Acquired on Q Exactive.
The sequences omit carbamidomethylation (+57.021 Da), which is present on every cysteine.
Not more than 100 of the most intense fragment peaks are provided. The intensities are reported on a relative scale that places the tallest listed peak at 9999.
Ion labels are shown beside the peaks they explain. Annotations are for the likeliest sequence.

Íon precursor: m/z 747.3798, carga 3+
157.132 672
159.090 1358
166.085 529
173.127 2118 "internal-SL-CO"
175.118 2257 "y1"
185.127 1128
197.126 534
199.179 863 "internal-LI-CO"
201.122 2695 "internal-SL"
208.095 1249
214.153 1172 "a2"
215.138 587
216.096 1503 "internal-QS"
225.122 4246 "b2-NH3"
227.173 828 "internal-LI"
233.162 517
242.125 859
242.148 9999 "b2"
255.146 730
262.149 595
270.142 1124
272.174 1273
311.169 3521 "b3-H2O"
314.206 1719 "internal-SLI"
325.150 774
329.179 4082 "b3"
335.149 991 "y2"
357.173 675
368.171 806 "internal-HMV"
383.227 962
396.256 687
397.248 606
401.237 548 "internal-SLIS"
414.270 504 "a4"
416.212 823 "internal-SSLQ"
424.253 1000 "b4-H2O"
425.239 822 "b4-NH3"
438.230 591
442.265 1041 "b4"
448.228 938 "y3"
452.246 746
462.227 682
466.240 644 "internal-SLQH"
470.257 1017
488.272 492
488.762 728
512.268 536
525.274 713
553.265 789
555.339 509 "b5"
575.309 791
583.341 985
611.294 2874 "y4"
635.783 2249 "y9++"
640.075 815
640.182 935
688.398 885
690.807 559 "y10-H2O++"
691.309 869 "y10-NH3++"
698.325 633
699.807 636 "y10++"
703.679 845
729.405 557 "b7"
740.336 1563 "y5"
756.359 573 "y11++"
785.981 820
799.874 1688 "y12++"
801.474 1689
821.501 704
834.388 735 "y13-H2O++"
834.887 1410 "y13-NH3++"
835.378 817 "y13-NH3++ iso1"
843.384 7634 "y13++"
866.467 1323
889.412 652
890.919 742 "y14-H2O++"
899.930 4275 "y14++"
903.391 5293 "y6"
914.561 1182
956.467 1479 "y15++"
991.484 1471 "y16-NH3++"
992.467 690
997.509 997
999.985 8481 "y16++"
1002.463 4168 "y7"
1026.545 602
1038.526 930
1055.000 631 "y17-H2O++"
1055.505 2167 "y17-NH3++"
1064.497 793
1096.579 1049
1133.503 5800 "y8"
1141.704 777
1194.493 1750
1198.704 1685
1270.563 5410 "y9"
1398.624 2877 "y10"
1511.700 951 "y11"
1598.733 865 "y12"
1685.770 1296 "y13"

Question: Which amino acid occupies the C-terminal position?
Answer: The residue is arginine (R).

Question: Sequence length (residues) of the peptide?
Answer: Length: 18 residues.

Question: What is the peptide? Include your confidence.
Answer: IQSLISSLQHMVYEYICR (confidence 0.99)

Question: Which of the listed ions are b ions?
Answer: b2, b3, b4, b5 and b7.

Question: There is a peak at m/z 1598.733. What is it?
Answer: It is y12 at m/z 1598.733: the last 12 residues (SLQHMVYEYICR), charge 1+.

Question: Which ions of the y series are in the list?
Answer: y1, y2, y3, y4, y5, y6, y7, y8, y9, y10, y11, y12, y13, y14, y15 and y16.